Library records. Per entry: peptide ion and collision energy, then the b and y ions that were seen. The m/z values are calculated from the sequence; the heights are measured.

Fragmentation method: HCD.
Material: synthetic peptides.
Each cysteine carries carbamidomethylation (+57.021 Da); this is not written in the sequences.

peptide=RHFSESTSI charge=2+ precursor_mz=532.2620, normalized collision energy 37
(132.102, 6323) y_1;(219.134, 9999) y_2;(294.167, 3967) b_2;(329.159, 3047) b_5^2;(372.675, 2541) b_6^2;(441.236, 3942) b_3;(657.310, 6528) b_5;(744.342, 3042) b_6

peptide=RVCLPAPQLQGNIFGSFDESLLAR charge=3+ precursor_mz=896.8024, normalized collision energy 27
(175.119, 632) y_1;(246.156, 997) y_2;(256.177, 189) b_2;(313.676, 184) b_5^2;(349.194, 132) b_6^2;(359.240, 868) y_3;(397.721, 223) b_7^2;(416.207, 530) b_3;
(461.750, 953) b_8^2;(472.324, 398) y_4;(475.751, 49) y_8^2;(518.292, 1543) b_9^2;(519.267, 44) y_9^2;(529.292, 3217) b_4;(547.777, 39) y_10^2;(559.356, 1006) y_5;
(582.321, 808) b_10^2;(610.832, 1693) b_11^2;(621.312, 1027) y_11^2;(626.344, 254) b_5;(667.854, 1538) b_12^2;(677.854, 167) y_12^2;(688.399, 1140) y_6;(697.381, 9999) b_6;
(724.396, 5947) b_13^2;(763.386, 109) y_14^2;(794.434, 121) b_7;(797.930, 853) b_14^2;(803.426, 1745) y_7;(826.440, 288) b_15^2;(827.415, 160) y_15^2;(869.956, 242) b_16^2;
(883.957, 161) y_16^2;(922.493, 3703) b_8;(943.491, 53) b_17^2;(950.494, 1719) y_8;(996.513, 1301) y_18^2;(1035.577, 2168) b_9;(1037.526, 1780) y_9;(1080.558, 289) y_20^2;
(1094.548, 6835) y_10;(1109.042, 41) b_20^2;(1137.100, 55) y_21^2;(1163.635, 1360) b_10;(1220.657, 451) b_11;(1222.126, 67) b_22^2;(1241.616, 8407) y_11;(1257.644, 63) b_23^2;
(1334.700, 886) b_12;(1354.700, 949) y_12;(1447.784, 654) b_13;(1468.743, 386) y_13;(1525.765, 1365) y_14;(1594.852, 102) b_14;(1651.874, 53) b_15;(1653.823, 415) y_15;
(1766.907, 125) y_16

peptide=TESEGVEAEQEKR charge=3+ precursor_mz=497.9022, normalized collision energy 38
(175.119, 3476) y_1;(231.098, 5532) b_2;(280.661, 207) y_4^2;(303.214, 3684) y_2;(318.130, 489) b_3;(345.182, 2236) y_5^2;(380.701, 1388) y_6^2;(432.257, 1499) y_3;
(445.222, 1634) y_7^2;(494.757, 751) y_8^2;(523.267, 2717) y_9^2;(560.315, 4111) y_4;(587.789, 648) y_10^2;(631.305, 1126) y_11^2;(689.358, 3557) y_5;(760.395, 7709) y_6;
(889.437, 9999) y_7;(988.506, 1143) y_8;(1045.527, 4506) y_9

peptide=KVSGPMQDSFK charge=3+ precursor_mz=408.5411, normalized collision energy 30
(147.113, 3296) y_1;(228.171, 152) b_2;(235.142, 397) b_5^2;(294.181, 1925) y_2;(372.224, 9999) b_4;(381.213, 2812) y_3;(426.700, 177) y_7^2;(469.277, 4065) b_5;
(496.240, 4016) y_4;(600.317, 1122) b_6;(624.299, 3442) y_5;(755.339, 1316) y_6

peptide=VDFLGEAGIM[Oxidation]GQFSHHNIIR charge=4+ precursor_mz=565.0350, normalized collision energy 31
(175.119, 2401) y_1;(215.103, 4167) b_2;(288.203, 812) y_2;(326.698, 277) y_5^2;(362.171, 3061) b_3;(395.228, 258) y_6^2;(401.287, 347) y_3;(438.744, 756) y_7^2;
(452.559, 776) y_11^3;(490.254, 1148) y_12^3;(509.261, 754) y_13^3;(512.278, 2306) y_8^2;(515.330, 1996) y_4;(532.277, 214) b_5;(532.940, 1783) y_14^3;(604.818, 8241) y_10^2;
(652.389, 2761) y_5;(661.319, 944) b_6;(678.336, 9999) y_11^2;(734.878, 1399) y_12^2;(763.388, 4992) y_13^2;(789.448, 1193) y_6;(798.907, 4502) y_14^2;(863.428, 1007) y_15^2;
(876.480, 1208) y_7;(891.939, 4677) y_16^2;(948.481, 995) y_17^2;(1023.548, 1335) y_8;(1151.607, 200) y_9;(1208.628, 760) y_10

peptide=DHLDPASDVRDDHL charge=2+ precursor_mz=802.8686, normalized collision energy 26
(253.093, 5605) b_2;(269.161, 1161) y_2;(366.177, 3842) b_3;(384.188, 401) y_3;(481.204, 8544) b_4;(562.770, 446) y_10^2;(578.257, 158) b_5;(611.278, 235) b_11^2;
(620.284, 222) y_11^2;(649.294, 401) b_6;(668.792, 641) b_12^2;(676.826, 491) y_12^2;(737.321, 1677) b_13^2;(745.355, 3457) y_13^2;(754.384, 2135) y_6;(851.353, 980) b_8;
(869.411, 237) y_7;(956.443, 515) y_8;(1027.480, 283) y_9;(1106.522, 339) b_10;(1124.533, 9999) y_10;(1221.549, 578) b_11;(1239.560, 3361) y_11;(1336.576, 619) b_12;
(1352.644, 1848) y_12

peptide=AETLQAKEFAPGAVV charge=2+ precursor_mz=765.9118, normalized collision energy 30
(118.086, 291) y_1;(201.087, 1719) b_2;(217.155, 3481) y_2;(288.192, 200) y_3;(302.135, 2590) b_3;(345.213, 133) y_4;(415.219, 965) b_4;(442.266, 9999) y_5;
(509.764, 98) b_9^2;(513.303, 887) y_6;(543.277, 1420) b_5;(545.282, 690) b_10^2;(593.809, 401) b_11^2;(614.314, 1640) b_6;(622.320, 1694) b_12^2;(657.838, 1157) b_13^2;
(707.372, 198) b_14^2;(742.409, 380) b_7;(871.452, 1639) b_8;(917.509, 555) y_9;(988.546, 684) y_10;(1018.520, 1817) b_9;(1089.557, 6733) b_10;(1116.605, 658) y_11;
(1229.689, 138) y_12;(1243.632, 524) b_12;(1314.669, 2649) b_13;(1330.737, 111) y_13;(1413.737, 113) b_14

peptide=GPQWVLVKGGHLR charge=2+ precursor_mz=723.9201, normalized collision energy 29
(155.081, 635) b_2;(175.119, 1546) y_1;(283.140, 2450) b_3;(288.203, 308) y_2;(425.262, 265) y_3;(469.219, 3286) b_4;(482.283, 649) y_4;(489.814, 264) y_9^2;
(539.305, 5165) y_5;(568.288, 3174) b_5;(582.854, 1899) y_10^2;(646.883, 727) y_11^2;(667.400, 5820) y_6;(681.372, 1926) b_6;(695.409, 976) y_12^2;(766.468, 5268) y_7;
(780.440, 1599) b_7;(879.552, 9999) y_8;(965.557, 458) b_9;(978.621, 5668) y_9;(1164.700, 3647) y_10;(1272.721, 521) b_12;(1292.759, 793) y_11

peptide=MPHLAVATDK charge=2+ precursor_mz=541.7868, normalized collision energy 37
(147.113, 7475) y_1;(262.140, 5410) y_2;(363.187, 4990) y_3;(366.159, 3088) b_3;(427.740, 9926) y_8^2;(434.225, 4782) y_4;(476.267, 2566) y_9^2;(479.243, 557) b_4;
(533.293, 2810) y_5;(604.330, 9999) y_6;(649.349, 458) b_6;(717.414, 9291) y_7;(854.473, 3252) y_8;(951.526, 514) y_9

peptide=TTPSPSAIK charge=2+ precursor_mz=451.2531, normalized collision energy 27
(147.113, 1199) y_1;(203.103, 2866) b_2;(260.197, 184) y_2;(350.205, 9999) y_7^2;(400.729, 305) y_8^2;(515.319, 2033) y_5;(602.351, 1047) y_6;(699.404, 8710) y_7

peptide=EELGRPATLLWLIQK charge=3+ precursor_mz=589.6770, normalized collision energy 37
(147.113, 4729) y_1;(259.092, 1889) b_2;(275.171, 6025) y_2;(388.255, 7929) y_3;(501.340, 7284) y_4;(687.419, 9999) y_5;(754.969, 2971) y_13^2;(800.503, 4143) y_6;
(854.437, 1406) b_8;(967.521, 2472) b_9;(1080.605, 1759) b_10

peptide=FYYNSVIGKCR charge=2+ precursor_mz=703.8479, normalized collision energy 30
(175.119, 1105) y_1;(311.139, 8705) b_2;(335.150, 1981) y_2;(410.229, 826) y_7^2;(463.245, 978) y_3;(467.250, 1483) y_8^2;(474.202, 1452) b_3;(520.266, 7685) y_4;
(548.782, 8344) y_9^2;(588.245, 303) b_4;(630.314, 3481) y_10^2;(633.350, 8759) y_5;(675.277, 628) b_5;(732.419, 4585) y_6;(819.451, 6083) y_7;(933.493, 8725) y_8;
(944.451, 178) b_8;(1096.557, 9999) y_9;(1259.620, 768) y_10

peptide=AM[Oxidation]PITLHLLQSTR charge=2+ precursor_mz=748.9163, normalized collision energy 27
(175.119, 381) y_1;(219.080, 1514) b_2;(363.199, 305) y_3;(427.746, 268) y_7^2;(429.217, 406) b_4;(491.257, 336) y_4;(530.264, 167) b_5;(534.812, 464) y_9^2;
(604.341, 820) y_5;(639.880, 9999) y_11^2;(643.348, 280) b_6;(713.398, 395) y_12^2;(717.425, 6171) y_6;(854.484, 2120) y_7;(893.491, 178) b_8;(967.568, 922) y_8;
(1068.616, 2195) y_9;(1181.700, 363) y_10;(1278.753, 3674) y_11